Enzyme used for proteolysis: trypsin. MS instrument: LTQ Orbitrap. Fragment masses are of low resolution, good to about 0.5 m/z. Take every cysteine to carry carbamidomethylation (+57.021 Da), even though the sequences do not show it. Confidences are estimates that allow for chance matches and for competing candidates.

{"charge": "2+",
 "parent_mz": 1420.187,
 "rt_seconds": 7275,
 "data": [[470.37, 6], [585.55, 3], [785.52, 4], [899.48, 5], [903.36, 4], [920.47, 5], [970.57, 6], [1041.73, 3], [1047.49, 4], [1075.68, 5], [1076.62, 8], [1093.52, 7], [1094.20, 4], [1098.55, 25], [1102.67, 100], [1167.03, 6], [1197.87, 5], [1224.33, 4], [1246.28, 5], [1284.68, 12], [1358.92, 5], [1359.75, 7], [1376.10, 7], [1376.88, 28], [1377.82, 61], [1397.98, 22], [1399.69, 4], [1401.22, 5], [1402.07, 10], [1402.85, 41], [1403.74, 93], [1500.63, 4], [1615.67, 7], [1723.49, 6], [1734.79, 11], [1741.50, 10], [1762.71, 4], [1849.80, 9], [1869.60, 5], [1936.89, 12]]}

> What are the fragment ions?
1102.67 is y22 2+; 1098.55 is y11; 1936.89 is y19; 1284.68 is y13; 1741.50 is b16; 1849.80 is y18; 1615.67 is y16; 1093.52 is y22-H2O 2+; 970.57 is y9; 470.37 is y4; 1167.03 is y23 2+; 1869.60 is b18; 899.48 is y8; 1197.87 is y12; 1500.63 is y15; 785.52 is y7; 1762.71 is y17; 1224.33 is b11; 1399.69 is y14; 903.36 is b8; 1041.73 is y10; 585.55 is y5

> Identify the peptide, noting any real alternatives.
FDMLEPGLSSFDTDSVGAANSLDPLLK
Reliability: 0.99

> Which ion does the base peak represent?
At m/z 1102.67: y22 2+, corresponding to the last 22 residues (PGLSSFDTDSVGAANSLDPLLK), charge 2+.